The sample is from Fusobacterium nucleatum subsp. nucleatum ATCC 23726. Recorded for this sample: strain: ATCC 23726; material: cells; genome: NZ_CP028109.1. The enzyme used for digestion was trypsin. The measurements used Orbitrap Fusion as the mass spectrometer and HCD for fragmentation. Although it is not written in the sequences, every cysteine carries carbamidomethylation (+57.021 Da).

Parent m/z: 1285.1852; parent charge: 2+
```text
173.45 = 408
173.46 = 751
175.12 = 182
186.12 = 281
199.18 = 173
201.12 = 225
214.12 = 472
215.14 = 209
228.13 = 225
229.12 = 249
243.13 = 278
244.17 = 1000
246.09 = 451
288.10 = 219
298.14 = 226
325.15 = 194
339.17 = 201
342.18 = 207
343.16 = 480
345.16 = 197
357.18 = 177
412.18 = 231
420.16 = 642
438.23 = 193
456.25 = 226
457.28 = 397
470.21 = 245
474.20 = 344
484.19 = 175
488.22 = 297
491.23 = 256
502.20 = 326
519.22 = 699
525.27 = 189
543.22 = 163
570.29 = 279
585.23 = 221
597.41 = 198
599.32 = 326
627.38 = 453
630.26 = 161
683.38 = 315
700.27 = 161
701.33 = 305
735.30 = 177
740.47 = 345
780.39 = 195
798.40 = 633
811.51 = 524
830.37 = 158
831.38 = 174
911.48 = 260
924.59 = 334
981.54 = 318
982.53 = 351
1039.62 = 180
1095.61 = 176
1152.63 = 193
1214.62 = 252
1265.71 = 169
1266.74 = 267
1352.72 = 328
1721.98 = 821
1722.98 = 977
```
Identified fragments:
y2	244.17
y5	457.28
y7	627.38
y8	740.47
y9	811.51
y10	924.59
y11	1039.62
y13	1266.74
y18	1721.98
b4	420.16
b5	519.22
b7	735.30
b3-18	288.10
b5-17	502.20
b6-18	630.26
b8-18	830.37
a5	491.23
int(GGV)	214.12
int(GIG)	228.13
int(NVE-18)	325.15
int(NVE)	343.16
int(MNV)	345.16
int(INLD)	456.25
int(MNVE)	474.20
int(PTGSIN)	570.29
y18 13C	1722.98
Interpretation: SSMNVESIPTGSINLDIALGIGGVPK
Confidence in the match: 0.90
Modified residues: none
Formula: C111H189N29O38S
Theoretical neutral mass: 2568.3469 Da
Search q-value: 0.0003
From protein: Protein RecA (recA, Q8RFY0)
Residues: 47-72
Neutral mass: 2568.356 Da
Residues whose order the peaks leave open: S1-N4, E6-S7, P9-I13, N14-L15, G20-I21, G22-V24, P25-K26